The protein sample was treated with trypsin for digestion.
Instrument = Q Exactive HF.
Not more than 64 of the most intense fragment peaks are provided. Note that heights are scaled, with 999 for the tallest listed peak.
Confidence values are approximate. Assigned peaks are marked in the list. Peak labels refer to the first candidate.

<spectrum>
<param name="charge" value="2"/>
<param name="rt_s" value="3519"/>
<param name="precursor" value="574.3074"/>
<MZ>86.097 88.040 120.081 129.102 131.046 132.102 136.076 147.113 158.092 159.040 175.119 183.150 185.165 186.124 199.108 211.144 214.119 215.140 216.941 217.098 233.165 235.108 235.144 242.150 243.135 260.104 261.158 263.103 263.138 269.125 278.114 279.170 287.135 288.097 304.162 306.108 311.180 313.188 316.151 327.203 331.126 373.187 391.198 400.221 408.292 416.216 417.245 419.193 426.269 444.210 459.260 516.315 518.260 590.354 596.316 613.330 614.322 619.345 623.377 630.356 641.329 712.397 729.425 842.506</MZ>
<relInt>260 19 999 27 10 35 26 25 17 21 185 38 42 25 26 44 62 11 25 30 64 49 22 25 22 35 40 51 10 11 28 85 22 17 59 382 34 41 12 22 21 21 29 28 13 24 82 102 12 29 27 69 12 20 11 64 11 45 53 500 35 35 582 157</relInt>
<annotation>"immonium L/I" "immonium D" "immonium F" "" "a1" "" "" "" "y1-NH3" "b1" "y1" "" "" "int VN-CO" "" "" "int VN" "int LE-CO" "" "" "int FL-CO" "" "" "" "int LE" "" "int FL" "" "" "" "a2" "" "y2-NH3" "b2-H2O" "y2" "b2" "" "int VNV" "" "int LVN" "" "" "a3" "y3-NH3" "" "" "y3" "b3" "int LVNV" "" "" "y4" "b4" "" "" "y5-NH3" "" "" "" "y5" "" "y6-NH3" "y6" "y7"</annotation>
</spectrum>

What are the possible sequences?
(+43.01)-DFLVNVLER 85% or other 15%